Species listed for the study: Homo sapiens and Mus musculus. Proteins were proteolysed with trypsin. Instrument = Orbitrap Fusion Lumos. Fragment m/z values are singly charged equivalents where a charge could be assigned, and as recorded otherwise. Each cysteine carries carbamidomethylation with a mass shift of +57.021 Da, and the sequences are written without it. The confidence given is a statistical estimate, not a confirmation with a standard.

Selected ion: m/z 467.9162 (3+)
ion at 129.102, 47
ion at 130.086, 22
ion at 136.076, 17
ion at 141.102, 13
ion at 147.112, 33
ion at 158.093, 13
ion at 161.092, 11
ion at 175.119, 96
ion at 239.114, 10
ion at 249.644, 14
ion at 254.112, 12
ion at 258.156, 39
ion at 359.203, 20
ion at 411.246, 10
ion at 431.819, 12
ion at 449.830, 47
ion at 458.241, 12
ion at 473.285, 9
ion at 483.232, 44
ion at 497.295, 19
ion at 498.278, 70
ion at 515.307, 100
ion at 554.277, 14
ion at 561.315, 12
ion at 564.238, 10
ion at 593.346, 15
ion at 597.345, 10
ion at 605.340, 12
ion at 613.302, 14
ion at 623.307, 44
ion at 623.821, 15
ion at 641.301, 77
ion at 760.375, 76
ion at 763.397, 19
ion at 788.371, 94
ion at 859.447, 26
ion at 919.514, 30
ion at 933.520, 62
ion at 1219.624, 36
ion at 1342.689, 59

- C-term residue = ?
  It is arginine (R).

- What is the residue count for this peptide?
  It contains 12 residues.

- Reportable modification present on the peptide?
  Yes (an acetaldehyde adduct on the N-terminus).

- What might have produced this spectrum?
    (+26.02)-RGNEASFVPSRR (90%)

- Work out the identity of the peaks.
  y4: 515.31
y1: 175.12
b7: 788.37
b6: 641.30
a7: 760.38
y4-17: 498.28
b4: 483.23
y4^2: 258.16
y11: 1219.62
y8: 919.51
y4-18: 497.30
y4-17^2: 249.64
y1-17: 158.09
y5-17: 597.35

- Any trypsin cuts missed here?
  2 in total, after R1 and R11.

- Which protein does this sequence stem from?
  Myosin-11 (Myh11, O08638, Mus musculus), residues 1930 to 1941.

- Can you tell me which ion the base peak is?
  m/z 515.307 corresponds to y4, i.e. the last 4 residues (PSRR), charge 1+.